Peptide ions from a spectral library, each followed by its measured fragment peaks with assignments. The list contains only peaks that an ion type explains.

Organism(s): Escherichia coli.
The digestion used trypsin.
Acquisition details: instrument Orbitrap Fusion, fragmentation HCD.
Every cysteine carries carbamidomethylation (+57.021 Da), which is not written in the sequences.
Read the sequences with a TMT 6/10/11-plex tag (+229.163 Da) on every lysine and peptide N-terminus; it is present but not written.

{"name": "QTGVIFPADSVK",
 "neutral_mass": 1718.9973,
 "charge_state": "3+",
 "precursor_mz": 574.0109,
 "ions": [[615.371, 999, "b4"], [728.455, 845, "b5"], [376.281, 788, "y1"], [120.081, 515, "imm(F)"], [562.382, 393, "y3"], [677.408, 388, "y4"], [845.497, 352, "y6"], [516.303, 324, "b3"], [748.445, 304, "y5"], [875.523, 271, "b6"], [587.377, 223, "a4"], [475.350, 197, "y2"], [423.253, 171, "y6^2"], [141.102, 146, "internal-PA-CO"], [169.097, 128, "internal-PA"], [358.235, 123, "b1"], [700.460, 99, "a5"], [847.526, 71, "a6"], [459.282, 65, "b2"], [659.398, 44, "y4-H2O"], [827.487, 39, "y6-H2O"], [245.128, 36, "internal-FP"], [414.248, 31, "y6-H2O^2"]]}
Match confidence: 99%

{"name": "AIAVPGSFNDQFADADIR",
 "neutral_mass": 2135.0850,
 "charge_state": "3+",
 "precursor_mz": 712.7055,
 "ions": [[584.403, 999, "b4"], [288.203, 806, "y2"], [120.081, 239, "imm(F)"], [660.331, 218, "y6"], [807.398, 211, "y7"], [474.267, 171, "y4"], [175.119, 143, "y1"], [224.103, 107, "internal-PGS-H2O"], [589.294, 101, "y5"], [825.509, 100, "b7"], [242.113, 97, "internal-PGS"], [155.081, 89, "internal-PG"], [618.252, 85, "internal-PGSFND"], [935.457, 78, "y8"], [738.477, 76, "b6"], [807.498, 73, "b7-H2O"], [1050.483, 67, "y9"], [1164.525, 61, "y10"], [207.113, 50, "internal-SF-CO"], [271.176, 41, "y2-NH3"], [503.225, 39, "internal-PGSFN"], [403.230, 36, "y3"], [230.077, 36, "internal-ND"], [262.119, 32, "internal-FN"], [377.145, 31, "internal-FND"], [244.093, 29, "internal-DQ"], [373.135, 26, "internal-ADAD"], [358.136, 26, "internal-NDQ"], [1147.501, 25, "y10-NH3"], [158.092, 24, "y1-NH3"], [302.098, 23, "internal-DAD"], [235.107, 22, "internal-SF"], [389.182, 21, "internal-PGSF"], [187.071, 21, "internal-AD"], [917.446, 20, "y8-H2O"], [386.203, 17, "y3-NH3"]]}
Match confidence: 99%

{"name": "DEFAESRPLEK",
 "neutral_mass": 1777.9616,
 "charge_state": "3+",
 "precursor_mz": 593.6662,
 "ions": [[479.801, 999, "y6^2"], [715.461, 801, "y4"], [821.394, 523, "b5"], [692.352, 388, "b4"], [532.768, 386, "b7^2"], [717.896, 312, "y10^2"], [505.325, 278, "y2"], [621.314, 277, "b3"], [376.282, 268, "y1"], [474.246, 230, "b2"], [653.375, 181, "y9^2"], [345.204, 177, "b1"], [618.409, 168, "y3"], [358.235, 163, "y4^2"], [793.401, 139, "a5"], [702.358, 111, "b10^2"], [1047.500, 102, "b7-NH3"], [587.662, 99, "parent-H2O^3"], [908.427, 80, "b6"], [446.251, 78, "a2"], [664.358, 65, "a4"], [579.841, 65, "y8^2"], [427.772, 51, "y5-NH3^2"], [708.892, 44, "y10-H2O^2"], [244.140, 42, "internal-SR"]]}
Match confidence: 99%

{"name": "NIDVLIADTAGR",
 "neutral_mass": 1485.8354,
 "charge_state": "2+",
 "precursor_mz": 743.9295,
 "ions": [[404.224, 999, "y4"], [572.330, 732, "b3"], [784.482, 615, "b5"], [915.524, 513, "y9"], [671.398, 479, "b4"], [1083.629, 326, "b8"], [1030.551, 271, "y10"], [897.566, 252, "b6"], [175.119, 230, "y1"], [735.414, 181, "parent-NH3^2"], [1143.634, 165, "y11"], [816.457, 156, "y8"], [158.092, 125, "y1-NH3"], [703.372, 121, "y7"], [734.922, 120, "parent-H2O^2"], [968.603, 111, "b7"], [590.288, 106, "y6"], [519.251, 87, "y5"], [215.113, 79, "y2-NH3"], [303.177, 64, "y3"], [286.151, 61, "y3-NH3"], [232.140, 54, "y2"], [387.198, 42, "y4-NH3"], [300.155, 40, "internal-IAD"], [502.225, 40, "y5-NH3"], [328.186, 37, "internal-IDV"], [1184.676, 34, "b9"]]}
Match confidence: 99%

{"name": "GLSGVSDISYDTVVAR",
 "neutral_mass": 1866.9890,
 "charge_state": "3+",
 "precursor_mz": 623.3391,
 "ions": [[845.461, 999, "b7"], [910.461, 519, "y8"], [136.075, 436, "imm(Y)"], [175.118, 352, "y1"], [660.366, 288, "y6"], [823.429, 257, "y7"], [643.403, 211, "b5"], [345.224, 127, "y3"], [444.292, 106, "y4"], [1027.569, 105, "b9-H2O"], [730.435, 94, "b6"]]}
Match confidence: 99%